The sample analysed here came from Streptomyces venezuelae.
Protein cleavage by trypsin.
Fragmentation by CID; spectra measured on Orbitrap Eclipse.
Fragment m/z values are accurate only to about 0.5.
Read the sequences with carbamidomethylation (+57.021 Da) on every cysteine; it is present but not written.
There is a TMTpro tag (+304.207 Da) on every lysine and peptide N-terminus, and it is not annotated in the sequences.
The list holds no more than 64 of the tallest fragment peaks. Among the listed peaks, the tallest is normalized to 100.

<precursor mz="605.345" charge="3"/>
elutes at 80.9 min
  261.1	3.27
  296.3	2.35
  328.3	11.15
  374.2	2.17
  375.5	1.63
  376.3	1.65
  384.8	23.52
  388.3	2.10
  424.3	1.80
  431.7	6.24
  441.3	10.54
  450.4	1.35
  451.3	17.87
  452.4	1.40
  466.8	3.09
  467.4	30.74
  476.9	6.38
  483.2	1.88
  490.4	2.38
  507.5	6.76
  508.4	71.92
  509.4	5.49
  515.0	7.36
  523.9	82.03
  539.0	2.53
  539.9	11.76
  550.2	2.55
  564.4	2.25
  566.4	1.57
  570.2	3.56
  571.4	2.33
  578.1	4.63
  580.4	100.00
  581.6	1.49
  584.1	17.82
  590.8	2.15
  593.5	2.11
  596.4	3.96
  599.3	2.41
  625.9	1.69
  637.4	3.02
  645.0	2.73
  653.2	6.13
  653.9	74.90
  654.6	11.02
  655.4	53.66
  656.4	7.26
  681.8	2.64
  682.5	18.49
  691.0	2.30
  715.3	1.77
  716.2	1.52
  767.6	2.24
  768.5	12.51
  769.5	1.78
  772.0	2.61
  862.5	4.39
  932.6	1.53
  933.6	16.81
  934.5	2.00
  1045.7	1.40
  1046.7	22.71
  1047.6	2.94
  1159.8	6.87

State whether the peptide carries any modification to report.
Affirmative: oxidation on M9.

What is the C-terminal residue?
Lysine, written K.

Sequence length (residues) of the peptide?
Peptide length = 11 residues.

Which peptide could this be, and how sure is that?
EIDAEALLM(ox)GK
Probability: 0.99

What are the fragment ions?
  451.3 y1
  508.4 y2
  655.4 y3
  328.3 y3^2+
  768.5 y4
  384.8 y4^2+
  441.3 y5^2+
  476.9 y6^2+
  691.0 y10^2+
  862.5 b5
  933.6 b6
  467.4 b6^2+
  1046.7 b7
  523.9 b7^2+
  1159.8 b8
  580.4 b8^2+
  653.9 b9^2+
  490.4 y2-18
  637.4 y3-18
  571.4 b8-18^2+
  645.0 b9-18^2+
  452.4 y1 M+1
  509.4 y2 M+1
  656.4 y3 M+1
  769.5 y4 M+1
  934.5 b6 M+1
  1047.6 b7 M+1

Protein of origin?
Uridylate kinase (pyrH, A0A5P2DVC1), residues 167 to 177.